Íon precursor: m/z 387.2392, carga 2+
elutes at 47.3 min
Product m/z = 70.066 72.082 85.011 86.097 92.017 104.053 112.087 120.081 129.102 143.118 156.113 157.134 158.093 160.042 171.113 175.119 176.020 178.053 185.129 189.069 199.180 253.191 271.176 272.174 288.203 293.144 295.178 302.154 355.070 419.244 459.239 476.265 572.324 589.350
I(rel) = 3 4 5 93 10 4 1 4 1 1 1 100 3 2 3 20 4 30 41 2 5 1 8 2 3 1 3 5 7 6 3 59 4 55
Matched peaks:
- 175.12: y1 +R
- 288.20: y2 +L
- 419.24: y3 +M
- 476.27: y4 +G
- 589.35: y5 +L
- 295.18: y5 2+
- 185.13: b2 +AL
- 158.09: y1-NH3
- 271.18: y2-NH3
- 459.24: y4-NH3
- 572.32: y5-NH3
- 157.13: a2
- 143.12: int(LG-CO)
- 171.11: int(LG)
- 189.07: int(GM)
- 302.15: int(LGM)
- 86.10: immonium L/I
- 104.05: immonium M
- 112.09: immonium R-NH3
Possible sequences:
1. ALLGMLR (probable, 85%)
2. ALIGMLR (outside chance, 15%)
I/L variants: identical fragment masses.
Modified residues: none
Chemical formula: C34H64N10O8S
Theoretical neutral mass: 772.4629 Da
Measured neutral mass: 772.464 Da

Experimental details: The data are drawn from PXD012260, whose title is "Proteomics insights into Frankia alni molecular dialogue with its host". Taxonomy: Frankia alni ACN14a. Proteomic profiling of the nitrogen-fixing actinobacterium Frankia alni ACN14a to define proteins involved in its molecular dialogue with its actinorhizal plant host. Recorded for this sample: strain: ACN14a. Enzyme: trypsin. MS/MS acquired on Q Exactive.